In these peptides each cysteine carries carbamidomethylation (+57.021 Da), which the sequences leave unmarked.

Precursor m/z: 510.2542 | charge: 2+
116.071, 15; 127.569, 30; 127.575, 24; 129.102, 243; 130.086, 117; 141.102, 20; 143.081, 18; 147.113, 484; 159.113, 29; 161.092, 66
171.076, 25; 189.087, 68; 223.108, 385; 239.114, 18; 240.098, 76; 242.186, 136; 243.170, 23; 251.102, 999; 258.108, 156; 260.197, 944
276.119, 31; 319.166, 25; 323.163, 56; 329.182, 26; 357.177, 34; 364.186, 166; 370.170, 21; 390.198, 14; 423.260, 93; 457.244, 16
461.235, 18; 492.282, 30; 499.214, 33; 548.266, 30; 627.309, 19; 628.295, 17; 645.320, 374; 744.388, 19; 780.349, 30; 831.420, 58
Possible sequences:
1. TSSVPSANEK: 99%
Modifications: none
Theoretical neutral mass: 1018.4931 Da
Explained intensity: 41%
Bonds covered: 7 of 9
Protein's organism: Phaffia rhodozyma
Peak labels:
- 147.113: y1
- 645.320: y6
- 129.102: y1-18
- 364.186: y7-17^2
- 258.108: b3-18
- 130.086: y1-17
- 189.087: b2
- 161.092: a2
- 831.420: y8
- 323.163: y6^2
- 357.177: b4-18
- 499.214: PSANE internal
- 276.119: b3
- 548.266: y5
- 171.076: b2-18
- 370.170: PSAN internal
- 627.309: y6-18
- 744.388: y7
- 461.235: y4
- 628.295: y6-17
- 390.198: y3

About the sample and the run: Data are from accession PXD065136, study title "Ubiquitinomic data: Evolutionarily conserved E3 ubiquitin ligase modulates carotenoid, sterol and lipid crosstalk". Taxonomy: Phaffia rhodozyma. Proteins were extracted from 12 h cultures in urea buffer, alkylated with iodoacetamide, digested with trypsin and desalted on C18. K-ε-GG peptides were enriched by antibody. Analysis used nanoLC C18 on a Q Exactive HF-X in positive mode, DDA top20 with HCD. Conditions of this sample: strain: CBS 6938; material: cells; time: 12 h culture; extract: K-ε-GG ubiquitin remnant peptide enrichment. Digest: trypsin. Instrument used: Q Exactive HF-X. Fragmentation used: HCD.